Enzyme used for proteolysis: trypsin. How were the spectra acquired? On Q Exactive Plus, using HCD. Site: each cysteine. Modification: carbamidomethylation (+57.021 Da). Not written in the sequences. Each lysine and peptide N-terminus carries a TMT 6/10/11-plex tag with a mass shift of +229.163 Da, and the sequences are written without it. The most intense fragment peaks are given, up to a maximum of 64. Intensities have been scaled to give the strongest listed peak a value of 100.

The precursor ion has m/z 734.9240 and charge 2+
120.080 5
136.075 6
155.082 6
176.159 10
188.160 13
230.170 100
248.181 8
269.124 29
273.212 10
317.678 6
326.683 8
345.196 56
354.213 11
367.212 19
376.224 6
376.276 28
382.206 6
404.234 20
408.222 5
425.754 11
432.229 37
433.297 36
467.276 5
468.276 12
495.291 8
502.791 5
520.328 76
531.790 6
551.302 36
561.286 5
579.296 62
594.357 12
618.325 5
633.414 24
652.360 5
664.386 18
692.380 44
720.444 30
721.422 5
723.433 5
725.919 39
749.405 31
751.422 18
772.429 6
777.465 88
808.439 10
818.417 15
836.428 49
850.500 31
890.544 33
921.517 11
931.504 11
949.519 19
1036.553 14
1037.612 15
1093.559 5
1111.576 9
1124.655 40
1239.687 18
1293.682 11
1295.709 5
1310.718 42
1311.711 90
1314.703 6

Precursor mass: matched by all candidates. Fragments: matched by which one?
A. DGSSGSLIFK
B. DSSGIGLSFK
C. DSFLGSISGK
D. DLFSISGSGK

It's C: DSFLGSISGK.

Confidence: secure
Fragment ions: {"Imm-F": 120.080, "cleaved tag": 230.170, "b1+": 345.196, "y1+": 376.276, "a2+": 404.234, "b2+": 432.229, "y2+": 433.297, "y3+": 520.328, "a3+": 551.302, "b3-H2O+": 561.286, "b3+": 579.296, "y4+": 633.414, "a4+": 664.386, "b4+": 692.380, "y5+": 720.444, "parent-H2O++": 725.919, "b5+": 749.405, "y6+": 777.465, "a6+": 808.439, "b6-H2O+": 818.417, "b6+": 836.428, "y7+": 890.544, "a7+": 921.517, "b7-H2O+": 931.504, "b7+": 949.519, "b8+": 1036.553, "y8+": 1037.612, "b9+": 1093.559, "y9+": 1124.655}